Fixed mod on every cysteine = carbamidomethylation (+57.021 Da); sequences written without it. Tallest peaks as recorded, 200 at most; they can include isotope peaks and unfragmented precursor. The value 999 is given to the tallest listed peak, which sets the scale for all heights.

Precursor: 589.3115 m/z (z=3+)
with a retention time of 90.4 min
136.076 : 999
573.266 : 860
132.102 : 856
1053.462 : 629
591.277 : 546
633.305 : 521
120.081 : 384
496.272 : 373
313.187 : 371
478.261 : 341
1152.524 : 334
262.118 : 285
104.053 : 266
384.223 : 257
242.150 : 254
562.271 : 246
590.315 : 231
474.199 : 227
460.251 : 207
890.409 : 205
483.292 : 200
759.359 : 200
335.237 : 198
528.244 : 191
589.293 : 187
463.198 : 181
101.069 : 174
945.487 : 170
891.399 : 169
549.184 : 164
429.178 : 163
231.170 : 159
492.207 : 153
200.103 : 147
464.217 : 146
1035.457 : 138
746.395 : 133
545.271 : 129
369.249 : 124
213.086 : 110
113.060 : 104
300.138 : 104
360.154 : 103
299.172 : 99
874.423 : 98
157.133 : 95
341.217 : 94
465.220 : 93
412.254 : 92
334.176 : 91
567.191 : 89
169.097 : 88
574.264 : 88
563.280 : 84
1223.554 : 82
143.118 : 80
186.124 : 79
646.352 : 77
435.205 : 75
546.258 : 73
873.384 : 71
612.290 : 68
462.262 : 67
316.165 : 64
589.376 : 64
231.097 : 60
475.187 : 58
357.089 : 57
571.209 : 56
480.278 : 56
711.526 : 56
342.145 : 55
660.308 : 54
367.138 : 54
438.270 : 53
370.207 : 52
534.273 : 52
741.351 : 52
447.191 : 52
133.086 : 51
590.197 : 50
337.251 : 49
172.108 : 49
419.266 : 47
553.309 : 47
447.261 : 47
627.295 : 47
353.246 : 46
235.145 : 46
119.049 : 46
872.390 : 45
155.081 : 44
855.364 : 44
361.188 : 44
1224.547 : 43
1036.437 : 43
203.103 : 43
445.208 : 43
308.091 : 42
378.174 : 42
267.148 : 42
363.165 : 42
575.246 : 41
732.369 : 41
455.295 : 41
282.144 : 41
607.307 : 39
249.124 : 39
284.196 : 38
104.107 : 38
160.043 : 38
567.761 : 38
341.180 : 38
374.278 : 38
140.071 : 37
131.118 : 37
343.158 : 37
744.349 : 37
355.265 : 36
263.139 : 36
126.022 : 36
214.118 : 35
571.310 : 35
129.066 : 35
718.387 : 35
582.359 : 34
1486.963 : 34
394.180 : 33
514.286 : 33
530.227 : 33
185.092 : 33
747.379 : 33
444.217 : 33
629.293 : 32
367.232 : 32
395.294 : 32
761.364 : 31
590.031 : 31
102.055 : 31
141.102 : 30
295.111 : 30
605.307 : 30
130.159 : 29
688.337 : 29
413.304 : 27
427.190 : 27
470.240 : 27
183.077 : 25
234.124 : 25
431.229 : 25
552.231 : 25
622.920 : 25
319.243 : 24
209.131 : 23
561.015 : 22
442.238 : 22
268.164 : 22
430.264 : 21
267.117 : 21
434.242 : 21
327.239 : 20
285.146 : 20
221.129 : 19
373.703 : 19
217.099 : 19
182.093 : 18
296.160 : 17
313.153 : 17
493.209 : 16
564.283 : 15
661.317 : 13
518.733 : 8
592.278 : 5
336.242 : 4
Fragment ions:
- 132.10: y(1) +L
- 231.17: y(2) +V
- 430.26: y(4) +QA
- 231.10: b(2) +ET
- 492.21: b(4) +FN
- 591.28: b(5) +V
- 688.34: b(6) +P
- 759.36: b(7) +A
- 890.41: b(8) +M
- 1053.46: b(9) +Y
- 1152.52: b(10) +V
- 1223.55: b(11) +A
- 284.20: y(3)-H2O
- 412.25: y(4)-H2O
- 213.09: b(2)-H2O
- 360.15: b(3)-H2O
- 474.20: b(4)-H2O
- 475.19: b(4)-NH3
- 573.27: b(5)-H2O
- 741.35: b(7)-H2O
- 872.39: b(8)-H2O
- 873.38: b(8)-NH3
- 1035.46: b(9)-H2O
- 1036.44: b(9)-NH3
- 102.06: a(1)
- 203.10: a(2)
- 563.28: a(5)
- 141.10: PA-CO internal
- 169.10: PA internal
- 172.11: QA-CO internal
- 186.12: NV-CO internal
- 200.10: QA internal
- 214.12: NV internal
- 221.13: TF-CO internal
- 234.12: FN-CO internal
- 235.15: YV-CO internal
- 242.15: IQ internal
- 249.12: TF internal
- 262.12: FN internal
- 263.14: YV internal
- 267.12: MY-CO internal
- 268.16: VPA internal
- 295.11: MY internal
- 299.17: QAV internal
- 300.14: PAM internal
- 313.19: AIQ internal
- 334.18: YVA internal
- 361.19: FNV internal
- 363.17: TFN internal
- 384.22: AIQA internal
- 394.18: MYV internal
- 447.26: YVAI internal
- 463.20: PAMY internal
- 562.27: PAMYV internal
- 633.31: PAMYVA internal
- 101.07: imm Q
- 104.05: imm M
- 120.08: imm F
- 136.08: imm Y
- 493.21: b(4) 13C
- 564.28: a(5) 13C
- 592.28: b(5) 13C
- 1224.55: b(11) 13C
First choice: ETFNVPAMYVAIQAVL, 0.99
Modifications: none
Formula: C82H128N18O23S
Precursor mass error: +0.4 ppm
Intensity explained: 59%
Backbone bonds with an ion: 12 of 15
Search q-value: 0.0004
Precursor neutral mass: 1764.913 Da
Order not shown by the fragments: E1-T2, F3-N4, Q13-A14

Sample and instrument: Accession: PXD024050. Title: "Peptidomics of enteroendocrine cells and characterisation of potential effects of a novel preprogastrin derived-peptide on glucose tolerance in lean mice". Species sampled: Mus musculus. No protease was added before measurement. Spectra from Q Exactive.